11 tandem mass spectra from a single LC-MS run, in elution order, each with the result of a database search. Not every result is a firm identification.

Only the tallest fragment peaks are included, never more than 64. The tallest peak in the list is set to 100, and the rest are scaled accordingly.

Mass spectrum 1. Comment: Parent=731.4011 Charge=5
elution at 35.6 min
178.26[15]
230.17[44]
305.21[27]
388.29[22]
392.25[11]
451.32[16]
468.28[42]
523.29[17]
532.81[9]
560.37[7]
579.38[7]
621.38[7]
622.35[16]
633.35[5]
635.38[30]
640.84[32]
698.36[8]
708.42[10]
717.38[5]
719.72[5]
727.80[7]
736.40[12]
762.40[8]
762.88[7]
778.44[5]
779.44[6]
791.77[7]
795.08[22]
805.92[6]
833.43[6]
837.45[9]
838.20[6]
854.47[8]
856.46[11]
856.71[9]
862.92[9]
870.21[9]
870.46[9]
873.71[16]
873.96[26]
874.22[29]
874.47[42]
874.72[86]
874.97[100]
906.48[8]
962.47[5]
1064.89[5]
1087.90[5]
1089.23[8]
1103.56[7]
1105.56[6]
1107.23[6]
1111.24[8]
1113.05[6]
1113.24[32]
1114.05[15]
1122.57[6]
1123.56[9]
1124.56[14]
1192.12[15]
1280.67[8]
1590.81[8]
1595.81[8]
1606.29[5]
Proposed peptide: (tmtpro)-SMVNTK(tmtpro)PEK(tmtpro)AEEDSEEAREQK(tmtpro) selected as M+1 (prob. 99%)
Identified fragments: 305.21 tag ion | 392.25 b1+ | 451.32 y1+ | 468.28 y5++ | 523.29 b2+ | 532.81 y6++ | 579.38 y2+ | 622.35 b3+ | 635.38 b6++ | 640.84 y8++ | 698.36 y9++ | 708.42 y3+ | 719.72 y13+++ | 727.80 parent-NH3^5 | 736.40 b4+ | 762.88 y10++ | 795.08 y15+++ | 837.45 b5+ | 862.92 y12++ | 906.48 b16+++ | 1192.12 y15++ | 1280.67 y8+

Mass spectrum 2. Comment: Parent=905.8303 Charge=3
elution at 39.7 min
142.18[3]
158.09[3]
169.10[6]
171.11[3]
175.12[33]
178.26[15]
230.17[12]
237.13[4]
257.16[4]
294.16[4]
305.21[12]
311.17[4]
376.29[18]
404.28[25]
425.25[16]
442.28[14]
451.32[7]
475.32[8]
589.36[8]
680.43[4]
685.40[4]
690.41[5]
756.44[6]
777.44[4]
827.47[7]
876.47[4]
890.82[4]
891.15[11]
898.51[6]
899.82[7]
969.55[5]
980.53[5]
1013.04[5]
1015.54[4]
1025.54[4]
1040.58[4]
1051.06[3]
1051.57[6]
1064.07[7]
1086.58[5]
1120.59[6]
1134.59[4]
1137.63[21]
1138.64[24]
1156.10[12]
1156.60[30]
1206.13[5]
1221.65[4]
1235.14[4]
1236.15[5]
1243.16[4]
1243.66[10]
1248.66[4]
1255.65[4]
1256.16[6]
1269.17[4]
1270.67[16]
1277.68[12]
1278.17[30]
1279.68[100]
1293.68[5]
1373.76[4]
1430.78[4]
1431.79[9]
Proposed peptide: (tmtpro)-VANTSTQTM(ox)GPR(me)PAAAAAAATPAVR (prob. 55%); or anything else (prob. 45%)
Identified fragments: 158.09 y1-NH3+ | 175.12 y1+ | 257.16 y2-NH3+ | 305.21 tag ion | 311.17 internal-PAAA | 376.29 a1+ | 404.28 b1+ | 425.25 y4-NH3+ | 442.28 y4+ | 475.32 b2+ | 589.36 b3+ | 685.40 y7+ | 690.41 b4+ | 756.44 y8+ | 777.44 b5+ | 827.47 y9+ | 898.51 y10+ | 899.82 parent-H2O+++ | 969.55 y11+ | 980.53 b17++ | 1040.58 y12+ | 1051.57 b19++ | 1064.07 y22++ | 1137.63 y13+ | 1138.64 y13+ isotope | 1156.60 y24++ | 1221.65 b23++

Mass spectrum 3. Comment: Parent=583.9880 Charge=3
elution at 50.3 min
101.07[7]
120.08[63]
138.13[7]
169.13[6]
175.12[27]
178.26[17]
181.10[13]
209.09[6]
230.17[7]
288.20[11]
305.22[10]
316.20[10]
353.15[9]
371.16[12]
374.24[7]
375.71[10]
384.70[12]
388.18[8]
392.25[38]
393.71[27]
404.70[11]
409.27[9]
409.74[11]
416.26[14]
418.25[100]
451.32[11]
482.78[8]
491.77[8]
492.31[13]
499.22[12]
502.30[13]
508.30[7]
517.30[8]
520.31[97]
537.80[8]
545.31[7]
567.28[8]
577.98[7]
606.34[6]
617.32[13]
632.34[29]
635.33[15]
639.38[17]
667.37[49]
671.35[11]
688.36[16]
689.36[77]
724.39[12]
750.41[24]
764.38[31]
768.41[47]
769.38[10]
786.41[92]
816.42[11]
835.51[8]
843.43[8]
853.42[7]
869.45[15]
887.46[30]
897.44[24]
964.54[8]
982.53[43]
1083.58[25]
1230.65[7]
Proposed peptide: (tmtpro)-SQFTIT(-h2o)PGSEQIR (prob. 70%); or (tmtpro)-SQFT(-h2o)ITPGSEQIR (prob. 10%); or anything else (prob. 20%)
Identified fragments (best match): 101.07 Q immonium | 120.08 F immonium | 175.12 y1+ | 181.10 internal-T(-h2o)P | 288.20 y2+ | 305.22 tag ion | 371.16 internal-PGSE | 384.70 y7-H2O++ | 392.25 b1+ | 393.71 y7++ | 416.26 y3+ | 491.77 y9++ | 492.31 a2+ | 499.22 internal-PGSEQ | 502.30 b2-H2O+ | 520.31 b2+ | 545.31 y4+ | 577.98 parent-H2O+++ | 632.34 y5+ | 639.38 a3+ | 667.37 b3+ | 671.35 y6-H2O+ | 689.36 y6+ | 750.41 b4-H2O+ | 769.38 y7-NH3+ | 786.41 y7+ | 869.45 y8+ | 964.54 b6+ | 982.53 y9+ | 1083.58 y10+ | 1230.65 y11+

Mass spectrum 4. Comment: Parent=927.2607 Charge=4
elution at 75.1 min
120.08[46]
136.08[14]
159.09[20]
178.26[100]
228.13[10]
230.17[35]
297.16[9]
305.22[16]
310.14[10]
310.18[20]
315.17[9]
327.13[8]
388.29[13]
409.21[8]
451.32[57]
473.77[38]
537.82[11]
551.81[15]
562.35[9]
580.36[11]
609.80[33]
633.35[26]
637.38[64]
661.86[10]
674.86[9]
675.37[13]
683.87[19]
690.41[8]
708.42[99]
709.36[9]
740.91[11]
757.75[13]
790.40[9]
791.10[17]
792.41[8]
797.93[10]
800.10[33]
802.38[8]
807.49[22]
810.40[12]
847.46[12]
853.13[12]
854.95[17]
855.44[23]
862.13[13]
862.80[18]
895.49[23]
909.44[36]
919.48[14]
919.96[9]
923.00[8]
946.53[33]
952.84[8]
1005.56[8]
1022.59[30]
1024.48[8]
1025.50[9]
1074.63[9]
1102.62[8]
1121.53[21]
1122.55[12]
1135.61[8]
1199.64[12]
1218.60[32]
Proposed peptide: (tmtpro)-LRAEGDGVYTLNDEK(tmtpro)QWVNTVAGEK(tmtpro) selected as M+1 (prob. 98%)
Identified fragments: 136.08 Y immonium | 159.09 W immonium | 228.13 internal-LN | 297.16 internal-VNT-H2O | 305.22 tag ion | 315.17 internal-VNT | 451.32 y1+ | 473.77 b6++ | 551.81 b8++ | 562.35 y2-H2O+ | 580.36 y2+ | 633.35 b9++ | 637.38 y3+ | 674.86 b10-H2O++ | 675.37 b10-H2O++ isotope | 683.87 b10++ | 690.41 y4-H2O+ | 708.42 y4+ | 800.10 b16+++ | 807.49 y5+ | 854.95 b13++ | 855.44 b13++ isotope | 862.13 b17+++ | 919.48 b14++ | 946.53 b6+ | 1005.56 y7-NH3+ | 1022.59 y7+ | 1074.63 a8+ | 1102.62 b8+ | 1135.61 b15++ | 1199.64 b16++

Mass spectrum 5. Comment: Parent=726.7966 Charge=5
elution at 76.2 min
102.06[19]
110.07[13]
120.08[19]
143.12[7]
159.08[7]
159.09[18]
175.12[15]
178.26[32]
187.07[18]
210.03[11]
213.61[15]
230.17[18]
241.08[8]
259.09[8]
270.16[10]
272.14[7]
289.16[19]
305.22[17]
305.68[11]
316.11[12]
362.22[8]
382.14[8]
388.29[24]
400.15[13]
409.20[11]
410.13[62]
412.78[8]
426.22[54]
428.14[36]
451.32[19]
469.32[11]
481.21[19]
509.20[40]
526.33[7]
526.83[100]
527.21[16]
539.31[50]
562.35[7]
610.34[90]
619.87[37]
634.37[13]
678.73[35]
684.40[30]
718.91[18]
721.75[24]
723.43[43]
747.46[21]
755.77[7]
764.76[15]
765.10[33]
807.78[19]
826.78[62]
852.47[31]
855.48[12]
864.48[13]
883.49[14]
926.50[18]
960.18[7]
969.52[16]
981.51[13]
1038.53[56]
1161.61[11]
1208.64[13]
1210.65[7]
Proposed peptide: (tmtpro)-SK(tmtpro)LDWESFK(tmtpro)EEEGIGEELAIHNR selected as M+1 (prob. 99%)
Identified fragments: 102.06 E immonium | 110.07 H immonium | 120.08 F immonium | 159.08 internal-EG-CO | 159.09 W immonium | 175.12 y1+ | 187.07 internal-EG | 213.61 y3++ | 241.08 internal-EE-H2O | 259.09 internal-EE | 270.16 y4++ | 272.14 y2-NH3+ | 289.16 y2+ | 305.22 tag ion | 305.68 y5++ | 316.11 internal-EEG | 362.22 y6++ | 409.20 y3-NH3+ | 412.78 b2++ | 426.22 y3+ | 469.32 b3++ | 526.83 b4++ | 539.31 y4+ | 562.35 internal-K(tmtpro)E | 610.34 y5+ | 619.87 b5++ | 678.73 b9+++ | 684.40 b6++ | 718.91 b7-H2O++ | 721.75 b10+++ | 723.43 y6+ | 764.76 b11+++ | 765.10 b11+++ isotope | 807.78 b12+++ | 826.78 b13+++ | 852.47 y7+ | 864.48 b14+++ | 883.49 b15+++ | 926.50 b16+++ | 969.52 b17+++ | 981.51 y8+ | 1038.53 y9+ | 1208.64 y11+

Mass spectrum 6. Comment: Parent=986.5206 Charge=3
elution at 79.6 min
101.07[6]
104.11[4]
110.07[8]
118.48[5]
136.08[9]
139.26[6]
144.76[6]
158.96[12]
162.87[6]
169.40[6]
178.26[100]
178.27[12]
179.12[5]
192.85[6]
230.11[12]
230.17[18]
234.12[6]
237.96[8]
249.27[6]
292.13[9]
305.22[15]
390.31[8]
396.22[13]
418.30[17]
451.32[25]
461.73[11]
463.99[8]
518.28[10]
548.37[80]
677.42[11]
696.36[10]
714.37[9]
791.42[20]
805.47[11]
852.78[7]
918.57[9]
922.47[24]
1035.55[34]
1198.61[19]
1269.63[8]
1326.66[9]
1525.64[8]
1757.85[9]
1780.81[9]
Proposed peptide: (tmtpro)-TQQEMLYQTQM(ox)STFIQEPK(tmtpro) selected as M+2 (prob. 90%)
Identified fragments: 101.07 Q immonium | 136.08 Y immonium | 305.22 tag ion | 451.32 y1+ | 548.37 y2+ | 677.42 y3+ | 791.42 b4+ | 805.47 y4+ | 918.57 y5+ | 922.47 b5+ | 1035.55 b6+ | 1198.61 b7+ | 1326.66 b8+

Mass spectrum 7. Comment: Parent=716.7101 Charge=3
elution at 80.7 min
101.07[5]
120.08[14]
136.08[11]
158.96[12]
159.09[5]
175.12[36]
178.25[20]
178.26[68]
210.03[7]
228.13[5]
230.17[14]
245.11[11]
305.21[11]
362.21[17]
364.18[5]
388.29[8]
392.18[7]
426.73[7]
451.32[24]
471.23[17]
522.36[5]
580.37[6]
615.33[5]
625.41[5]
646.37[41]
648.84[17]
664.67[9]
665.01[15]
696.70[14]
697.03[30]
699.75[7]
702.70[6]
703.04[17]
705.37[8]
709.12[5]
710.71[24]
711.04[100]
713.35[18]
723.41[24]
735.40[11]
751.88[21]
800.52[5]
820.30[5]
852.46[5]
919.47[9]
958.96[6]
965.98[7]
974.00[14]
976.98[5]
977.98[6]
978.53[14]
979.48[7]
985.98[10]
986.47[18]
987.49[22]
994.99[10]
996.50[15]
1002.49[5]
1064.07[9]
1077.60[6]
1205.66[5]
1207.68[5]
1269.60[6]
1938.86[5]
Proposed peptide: unknown

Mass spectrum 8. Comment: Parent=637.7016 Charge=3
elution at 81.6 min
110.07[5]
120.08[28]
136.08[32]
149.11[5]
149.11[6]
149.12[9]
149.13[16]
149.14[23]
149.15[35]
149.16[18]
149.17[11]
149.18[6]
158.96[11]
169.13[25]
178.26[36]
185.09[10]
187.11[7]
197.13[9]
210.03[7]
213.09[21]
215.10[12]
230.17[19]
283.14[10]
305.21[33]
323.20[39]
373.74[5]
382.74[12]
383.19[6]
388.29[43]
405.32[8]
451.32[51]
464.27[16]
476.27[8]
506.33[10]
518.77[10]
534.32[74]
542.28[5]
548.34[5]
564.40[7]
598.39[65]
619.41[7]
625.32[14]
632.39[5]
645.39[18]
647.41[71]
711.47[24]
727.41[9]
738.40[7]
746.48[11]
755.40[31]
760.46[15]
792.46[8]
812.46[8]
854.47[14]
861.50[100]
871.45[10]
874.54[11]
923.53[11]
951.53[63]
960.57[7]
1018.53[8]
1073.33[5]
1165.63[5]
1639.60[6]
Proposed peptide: (tmtpro)-TGAIVDVPVGE(-h2o)ELLGR (prob. 20%); or (tmtpro)-TGAIVDVPVGEE(-h2o)LLGR (prob. 20%); or anything else (prob. 60%)
Identified fragments (best match): 305.21 tag ion | 476.27 y9++ | 506.33 a3+ | 534.32 b3+ | 619.41 a4+ | 647.41 b4+ | 746.48 b5+ | 755.40 y7+ | 854.47 y8+ | 861.50 b6+ | 951.53 y9+ | 960.57 b7+ | 1165.63 y11+

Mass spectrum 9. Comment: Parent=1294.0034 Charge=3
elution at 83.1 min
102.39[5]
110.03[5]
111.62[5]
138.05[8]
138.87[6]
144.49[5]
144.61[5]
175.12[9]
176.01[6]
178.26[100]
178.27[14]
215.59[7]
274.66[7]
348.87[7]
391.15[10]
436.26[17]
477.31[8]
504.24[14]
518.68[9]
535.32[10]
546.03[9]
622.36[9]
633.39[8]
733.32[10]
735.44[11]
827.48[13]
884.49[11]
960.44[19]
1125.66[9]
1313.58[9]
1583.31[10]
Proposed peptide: (tmtpro)-MVSLLQEK(tmtpro)N(deam)DLQLQVQAEQDNLNDAEER (prob. 60%); or (tmtpro)-MVSLLQ(deam)EK(tmtpro)NDLQLQVQAEQDNLNDAEER (prob. 20%); or anything else (prob. 20%)
Identified fragments (best match): 175.12 y1+ | 436.26 b1+ | 504.24 y4+ | 535.32 b2+ | 622.36 b3+ | 733.32 y6+ | 735.44 b4+ | 884.49 b10++ | 960.44 y8+

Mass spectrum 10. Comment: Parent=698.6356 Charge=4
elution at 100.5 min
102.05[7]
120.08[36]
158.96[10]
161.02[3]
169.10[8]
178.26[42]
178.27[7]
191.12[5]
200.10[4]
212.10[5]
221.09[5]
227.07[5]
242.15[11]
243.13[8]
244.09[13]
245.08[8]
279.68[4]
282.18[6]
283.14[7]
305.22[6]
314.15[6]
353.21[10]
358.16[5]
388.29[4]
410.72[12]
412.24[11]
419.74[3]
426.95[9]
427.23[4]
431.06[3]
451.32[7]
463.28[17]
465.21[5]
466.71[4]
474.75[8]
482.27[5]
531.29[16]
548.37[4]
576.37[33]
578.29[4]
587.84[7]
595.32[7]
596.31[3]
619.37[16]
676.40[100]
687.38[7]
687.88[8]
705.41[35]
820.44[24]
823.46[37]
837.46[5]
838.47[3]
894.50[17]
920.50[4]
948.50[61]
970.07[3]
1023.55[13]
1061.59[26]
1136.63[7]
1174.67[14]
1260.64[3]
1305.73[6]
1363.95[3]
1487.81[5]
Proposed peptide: (tmtpro)-GTLEDQIIQANPALEAFGN(-nh3)AK(tmtpro) (prob. 75%); or anything else (prob. 25%)
Identified fragments: 102.05 E immonium | 120.08 F immonium | 169.10 internal-PA | 200.10 internal-QA | 212.10 internal-NP | 227.07 internal-ED-H2O | 242.15 internal-QI | 243.13 internal-LE | 244.09 internal-DQ | 245.08 internal-ED | 282.18 internal-PAL | 283.14 internal-ANP | 305.22 tag ion | 314.15 internal-QAN | 358.16 internal-LED | 412.24 y5++ | 427.23 internal-IQAN | 451.32 y1+ | 463.28 b2+ | 482.27 internal-PALEA | 548.37 a3+ | 576.37 b3+ | 619.37 y3+ | 676.40 y4+ | 705.41 b4+ | 820.44 b5+ | 823.46 y5+ | 894.50 y6+ | 920.50 a6+ | 948.50 b6+ | 1023.55 y7+ | 1061.59 b7+ | 1136.63 y8+ | 1174.67 b8+ | 1487.81 b11+

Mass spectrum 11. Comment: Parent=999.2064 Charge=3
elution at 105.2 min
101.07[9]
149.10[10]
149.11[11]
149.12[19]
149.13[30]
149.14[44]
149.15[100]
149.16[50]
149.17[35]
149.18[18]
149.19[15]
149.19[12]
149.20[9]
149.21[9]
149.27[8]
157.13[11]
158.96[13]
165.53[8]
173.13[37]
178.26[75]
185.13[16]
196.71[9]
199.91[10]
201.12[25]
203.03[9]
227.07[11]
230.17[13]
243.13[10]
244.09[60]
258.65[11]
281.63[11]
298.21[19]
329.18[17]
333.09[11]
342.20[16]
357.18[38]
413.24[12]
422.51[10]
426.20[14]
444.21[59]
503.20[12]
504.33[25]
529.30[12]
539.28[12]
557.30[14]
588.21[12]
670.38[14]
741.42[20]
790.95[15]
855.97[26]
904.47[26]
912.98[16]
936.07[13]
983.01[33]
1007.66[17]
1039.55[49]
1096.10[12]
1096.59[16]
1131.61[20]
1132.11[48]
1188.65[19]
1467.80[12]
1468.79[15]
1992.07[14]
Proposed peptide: SLQDIIAILGM(ox)DELSEEDK(tmtpro)LTVSR (prob. 90%)
Identified fragments: 101.07 Q immonium | 173.13 a2+ | 201.12 b2+ | 298.21 internal-IIA | 329.18 b3+ | 342.20 internal-DII | 357.18 internal-LQD | 413.24 internal-DIIA | 426.20 b4-H2O+ | 444.21 b4+ | 504.33 y6++ | 529.30 a5+ | 539.28 b5-H2O+ | 557.30 b5+ | 670.38 b6+ | 741.42 b7+ | 790.95 y11++ | 904.47 y13-NH3++ | 912.98 y13++ | 1007.66 y6+ | 1467.80 y10+ | 1468.79 y10+ isotope

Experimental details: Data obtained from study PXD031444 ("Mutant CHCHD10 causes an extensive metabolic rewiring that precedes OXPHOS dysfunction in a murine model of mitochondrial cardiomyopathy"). Material from Mus musculus was analysed. The sample: material: heart. Enzyme used for proteolysis: trypsin. Instrument: Orbitrap Fusion Lumos, HCD.